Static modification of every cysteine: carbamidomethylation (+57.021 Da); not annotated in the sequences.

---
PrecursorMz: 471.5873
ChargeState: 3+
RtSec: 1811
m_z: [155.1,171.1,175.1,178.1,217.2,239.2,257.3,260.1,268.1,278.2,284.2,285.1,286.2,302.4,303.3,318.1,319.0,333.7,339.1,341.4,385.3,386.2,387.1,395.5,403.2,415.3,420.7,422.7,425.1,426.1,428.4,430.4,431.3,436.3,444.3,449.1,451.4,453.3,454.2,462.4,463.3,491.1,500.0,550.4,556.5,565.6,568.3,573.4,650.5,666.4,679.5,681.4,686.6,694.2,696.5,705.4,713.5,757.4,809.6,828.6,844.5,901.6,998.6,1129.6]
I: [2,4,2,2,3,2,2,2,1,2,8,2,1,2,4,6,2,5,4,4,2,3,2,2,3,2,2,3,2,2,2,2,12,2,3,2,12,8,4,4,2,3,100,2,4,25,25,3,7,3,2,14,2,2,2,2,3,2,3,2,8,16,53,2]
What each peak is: 303.3 is y3 +AGR, 431.3 is y4 +Q, 568.3 is y5 +H, 681.4 is y6 +I, 341.4 is y6^2, 844.5 is y7 +Y, 422.7 is y7^2, 901.6 is y8 +G, 451.4 is y8^2, 998.6 is y9 +P, 500.0 is y9^2, 1129.6 is y10 +M, 565.6 is y10^2, 650.5 is y12^2 +GI, 171.1 is b2 +IG, 284.2 is b3 +I, 415.3 is b4 +M
Rank 1: IGIMPGYIHQAGR, confident
Theoretical neutral mass: 1411.7394 Da
Matched intensity: 72%
Cleavages seen: 10 of 12
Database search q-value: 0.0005
Precursor neutral mass: 1411.740 Da
Order taken from the database: A11-R13

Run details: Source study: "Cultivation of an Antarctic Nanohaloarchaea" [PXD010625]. Experimental condition: run type: fraction series; organism: Candidatus Nanohaloarchaeum antarcticus with Halorubrum lacusprofundi (enrichment co-culture); material: cells (whole cell protein extract); extract: SDS-PAGE gel slice, in-gel trypsin digest; fraction: gel slice 175-315 kDa. Enzyme used for proteolysis: trypsin. Acquired on Orbitrap Fusion Lumos. Low-resolution MS/MS; allow 0.5 m/z on fragment masses.